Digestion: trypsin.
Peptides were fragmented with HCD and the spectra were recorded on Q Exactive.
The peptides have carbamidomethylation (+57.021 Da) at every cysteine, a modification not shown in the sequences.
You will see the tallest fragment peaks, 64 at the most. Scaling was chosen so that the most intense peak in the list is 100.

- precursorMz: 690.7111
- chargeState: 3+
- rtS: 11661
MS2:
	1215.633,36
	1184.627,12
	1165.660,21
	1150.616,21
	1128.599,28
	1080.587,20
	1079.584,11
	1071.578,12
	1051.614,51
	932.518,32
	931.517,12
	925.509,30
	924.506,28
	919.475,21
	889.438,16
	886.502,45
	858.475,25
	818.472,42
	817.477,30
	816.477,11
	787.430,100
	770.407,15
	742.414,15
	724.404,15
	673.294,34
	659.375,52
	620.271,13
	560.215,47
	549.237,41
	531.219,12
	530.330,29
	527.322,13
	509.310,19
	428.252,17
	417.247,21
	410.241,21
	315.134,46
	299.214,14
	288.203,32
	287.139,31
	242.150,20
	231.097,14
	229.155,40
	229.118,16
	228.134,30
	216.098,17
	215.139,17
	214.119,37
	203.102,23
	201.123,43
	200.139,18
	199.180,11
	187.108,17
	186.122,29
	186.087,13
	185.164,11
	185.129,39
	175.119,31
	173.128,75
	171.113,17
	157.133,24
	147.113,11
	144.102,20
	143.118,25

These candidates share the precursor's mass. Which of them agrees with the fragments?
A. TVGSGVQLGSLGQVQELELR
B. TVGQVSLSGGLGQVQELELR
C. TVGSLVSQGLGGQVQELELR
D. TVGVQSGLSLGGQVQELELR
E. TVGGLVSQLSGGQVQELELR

E. The matched b and y ions number 11 for A, 10 for B, 11 for C, 12 for D and 15 for E.

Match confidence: 99%
Ions assigned: [(143.118, "int GL-CO"), (171.113, "int GL"), (173.128, "a2"), (175.119, "y1"), (186.087, "int GQ"), (187.108, "int VS"), (200.139, "int QV-CO"), (201.123, "b2"), (214.119, "int VGG"), (216.098, "int SQ"), (228.134, "int QV"), (242.150, "int QL"), (288.203, "y2"), (410.241, "b5-H2O"), (417.247, "y3"), (428.252, "b5"), (509.310, "b6-H2O"), (527.322, "b6"), (530.330, "y4"), (659.375, "y5"), (724.404, "b8-H2O"), (742.414, "b8"), (770.407, "y6-NH3"), (787.430, "y6"), (886.502, "y7"), (924.506, "b10-H2O"), (925.509, "b10-H2O M+1"), (1071.578, "y9"), (1128.599, "y10"), (1184.627, "b13"), (1215.633, "y11")]